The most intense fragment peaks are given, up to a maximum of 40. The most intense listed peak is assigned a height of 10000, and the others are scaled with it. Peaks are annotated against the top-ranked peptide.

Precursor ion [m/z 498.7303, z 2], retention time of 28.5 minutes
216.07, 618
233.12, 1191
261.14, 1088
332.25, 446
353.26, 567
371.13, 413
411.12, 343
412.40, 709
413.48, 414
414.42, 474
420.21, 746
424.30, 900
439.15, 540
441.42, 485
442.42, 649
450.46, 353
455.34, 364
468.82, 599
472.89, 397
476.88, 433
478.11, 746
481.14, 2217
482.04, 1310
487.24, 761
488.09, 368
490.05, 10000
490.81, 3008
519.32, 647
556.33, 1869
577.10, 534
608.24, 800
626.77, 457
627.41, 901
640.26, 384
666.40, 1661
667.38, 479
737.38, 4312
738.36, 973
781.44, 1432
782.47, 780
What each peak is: {"420.21": "y3+ +MNR", "519.32": "y4+ +V", "666.40": "y5+ +F", "781.44": "y6+ +D", "216.07": "b2+ +NT", "478.11": "b4+ +DF", "490.05": "parent-H2O++", "667.38": "y5+ isotope", "782.47": "y6+ isotope"}
Proposed sequence: NTDFVMNR
Confidence: 0.98
Elemental formula: C41H65N13O14S; Calculated monoisotopic mass: 995.4495 Da; Mass error: -3.4 ppm; Explained intensity: 38%; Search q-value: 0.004; Precursor neutral mass: 995.446 Da

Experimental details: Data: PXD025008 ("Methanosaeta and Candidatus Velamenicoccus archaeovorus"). Metaproteomics of a methanogenic limonene-degrading enrichment culture containing Methanosaeta and the Omnitrophica (OP3) epibiont Candidatus Velamenicoccus archaeovorus, to study its predatory metabolism. Two replicate cultures were split by differential centrifugation into three cell fractions (10kS cells, 100S aggregates, 100S cells), each separated by SDS-PAGE into 10 gel slices. Conditions of this sample: run type: fraction series; organism: Methanosaeta and Candidatus Velamenicoccus archaeovorus (enrichment culture); material: cells; medium: methanogenic medium with limonene as carbon source; fraction: gel slice 02. Digested with trypsin. Instrument = LTQ Orbitrap Velos; fragmentation = CID. Fragment m/z values are accurate only to about 0.5.